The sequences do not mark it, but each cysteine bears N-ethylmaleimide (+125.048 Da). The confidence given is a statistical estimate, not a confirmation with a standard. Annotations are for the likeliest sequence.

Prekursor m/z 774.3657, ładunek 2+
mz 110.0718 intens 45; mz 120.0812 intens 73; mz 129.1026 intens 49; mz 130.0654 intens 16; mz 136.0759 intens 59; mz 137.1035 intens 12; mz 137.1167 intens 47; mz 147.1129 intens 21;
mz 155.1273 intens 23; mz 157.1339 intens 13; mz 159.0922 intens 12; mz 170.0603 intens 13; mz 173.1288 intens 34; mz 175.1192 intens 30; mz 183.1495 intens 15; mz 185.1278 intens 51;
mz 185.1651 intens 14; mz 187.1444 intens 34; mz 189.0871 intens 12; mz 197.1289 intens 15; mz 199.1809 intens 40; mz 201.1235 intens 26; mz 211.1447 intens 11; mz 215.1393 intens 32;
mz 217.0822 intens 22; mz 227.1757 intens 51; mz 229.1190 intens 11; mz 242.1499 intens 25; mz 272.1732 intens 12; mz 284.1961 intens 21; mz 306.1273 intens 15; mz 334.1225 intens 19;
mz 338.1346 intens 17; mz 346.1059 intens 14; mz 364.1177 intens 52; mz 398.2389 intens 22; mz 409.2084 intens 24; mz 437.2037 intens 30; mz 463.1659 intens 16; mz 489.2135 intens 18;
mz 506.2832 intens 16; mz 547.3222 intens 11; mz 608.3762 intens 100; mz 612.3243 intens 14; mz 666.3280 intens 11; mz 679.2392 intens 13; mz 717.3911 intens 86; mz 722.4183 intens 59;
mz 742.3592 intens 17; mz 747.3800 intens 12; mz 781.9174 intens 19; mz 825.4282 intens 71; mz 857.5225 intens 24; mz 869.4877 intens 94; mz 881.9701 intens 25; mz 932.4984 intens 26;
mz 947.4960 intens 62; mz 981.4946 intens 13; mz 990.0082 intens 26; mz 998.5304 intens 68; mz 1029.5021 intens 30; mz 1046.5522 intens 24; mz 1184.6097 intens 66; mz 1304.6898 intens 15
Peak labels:
185.1278	y1 +R[Label:13C(6)15N(4)]
284.1961	y2 +V
398.2389	y3 +N
608.3762	y5 +PL
722.4183	y6 +N
869.4877	y7 +F
998.5304	y8 +E
1184.6097	y9 +W
666.3280	y10^2 +M[Oxidation]
217.0822	b2 +SE
364.1177	b3 +M[Oxidation]
679.2392	b5 +WE
346.1059	b3-H2O
189.0871	a2
463.1659	int(EM[Oxidation]W)
120.0812	Imm-F
159.0922	Imm-W
Peptide matches:
1. SEM[Oxidation]WEFNPLNVR[Label:13C(6)15N(4)], very strong
PTMs: oxidation on M3 and a heavy SILAC label on R12; Chemical formula: C62[13C]6H100N14[15N]4O21S; Theoretical neutral mass: 1546.7114 Da; Error: +3.5 ppm; Explained intensity: 36%; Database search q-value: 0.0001; Protein: V-type proton ATPase catalytic subunit A isoform 1 (Vha68-1, P48602); Measured neutral mass: 1546.717 Da

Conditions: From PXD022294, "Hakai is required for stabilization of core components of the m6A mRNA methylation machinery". This sample is of Drosophila melanogaster origin. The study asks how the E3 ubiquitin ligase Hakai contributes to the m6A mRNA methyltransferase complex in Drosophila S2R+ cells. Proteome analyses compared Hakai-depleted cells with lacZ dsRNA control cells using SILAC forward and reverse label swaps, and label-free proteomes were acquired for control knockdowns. The sample: strain: S2R+; material: cells; silac mix: Hakai knockdown (heavy) vs lacZ control knockdown (light), forward. The digest was prepared with trypsin. The mass spectrometer used was Q Exactive Plus, with HCD as the fragmentation method.